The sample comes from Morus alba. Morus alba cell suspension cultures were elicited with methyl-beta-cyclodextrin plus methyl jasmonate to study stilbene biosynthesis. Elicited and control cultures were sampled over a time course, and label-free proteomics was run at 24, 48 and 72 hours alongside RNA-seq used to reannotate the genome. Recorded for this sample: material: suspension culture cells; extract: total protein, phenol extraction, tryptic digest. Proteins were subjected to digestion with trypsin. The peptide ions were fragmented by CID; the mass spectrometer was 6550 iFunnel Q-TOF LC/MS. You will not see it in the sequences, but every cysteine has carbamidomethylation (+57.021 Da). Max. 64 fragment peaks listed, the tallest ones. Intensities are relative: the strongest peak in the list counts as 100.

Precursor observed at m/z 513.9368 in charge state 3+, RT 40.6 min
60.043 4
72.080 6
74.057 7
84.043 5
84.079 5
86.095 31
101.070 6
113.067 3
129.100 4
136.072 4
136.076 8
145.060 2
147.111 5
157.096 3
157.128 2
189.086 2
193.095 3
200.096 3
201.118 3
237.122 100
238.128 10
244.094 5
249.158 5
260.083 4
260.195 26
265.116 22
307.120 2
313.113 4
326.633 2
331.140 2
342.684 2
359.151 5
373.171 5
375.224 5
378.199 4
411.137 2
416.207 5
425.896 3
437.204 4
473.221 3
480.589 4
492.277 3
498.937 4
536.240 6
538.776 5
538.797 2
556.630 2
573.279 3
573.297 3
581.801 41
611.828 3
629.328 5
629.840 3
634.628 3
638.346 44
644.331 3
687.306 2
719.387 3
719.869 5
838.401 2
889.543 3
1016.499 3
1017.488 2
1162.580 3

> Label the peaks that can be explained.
[(147.11, "y1 +K"), (260.20, "y2 +I"), (375.22, "y3 +D"), (719.39, "y6 +TKD"), (1162.58, "y11"), (581.80, "y11++"), (638.35, "y12++ +I"), (425.90, "y12+++"), (719.87, "y13++ +Y"), (265.12, "b2 +TY"), (378.20, "b3 +I"), (129.10, "y1-H2O"), (473.22, "y4-NH3"), (573.28, "y11-NH3++"), (629.33, "y12-H2O++"), (237.12, "a2"), (145.06, "internal-SG"), (260.08, "internal-SGD"), (359.15, "internal-KDD"), (373.17, "internal-ISGD"), (60.04, "immonium S"), (84.08, "immonium K-NH3"), (86.10, "immonium L/I"), (136.08, "immonium Y")]

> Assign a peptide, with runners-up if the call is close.
TYISGDALTKDDIK [very strong]